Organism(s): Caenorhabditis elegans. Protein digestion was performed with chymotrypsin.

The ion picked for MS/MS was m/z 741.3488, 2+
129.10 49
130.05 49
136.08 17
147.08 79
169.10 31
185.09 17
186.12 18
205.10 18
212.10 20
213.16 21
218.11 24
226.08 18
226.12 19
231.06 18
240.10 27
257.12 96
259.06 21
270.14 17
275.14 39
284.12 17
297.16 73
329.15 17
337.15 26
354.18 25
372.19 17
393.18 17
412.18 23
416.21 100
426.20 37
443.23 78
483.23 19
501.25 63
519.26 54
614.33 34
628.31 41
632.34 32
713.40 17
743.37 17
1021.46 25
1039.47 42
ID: ENKFIEYDPAQQ
Probability correct: 99%
Modified residues: none
Chemical formula: C66H96N16O23
Matched intensity: 64%
Bonds covered: 6 of 11
Protein match: Putative H/ACA ribonucleoprotein complex subunit 4 (dkc-1, O17919)
Location: 189-200
Taxon: Caenorhabditis elegans
Neutral mass: 1480.683 Da
Matched peaks:
y_1: 147.08
y_2: 275.14
y_4: 443.23
b_3: 372.19
b_4: 519.26
b_5: 632.34
b_8: 1039.47
y_1-NH3: 130.05
y_2-H2O: 257.12
y_3-NH3: 329.15
y_4-NH3: 426.20
b_2-H2O: 226.08
b_3-H2O: 354.18
b_4-H2O: 501.25
b_5-H2O: 614.33
b_6-H2O: 743.37
b_8-H2O: 1021.46
internal PA: 169.10
internal DPA: 284.12
internal PAQ: 297.16
internal DPAQ: 412.18
Imm-Y: 136.08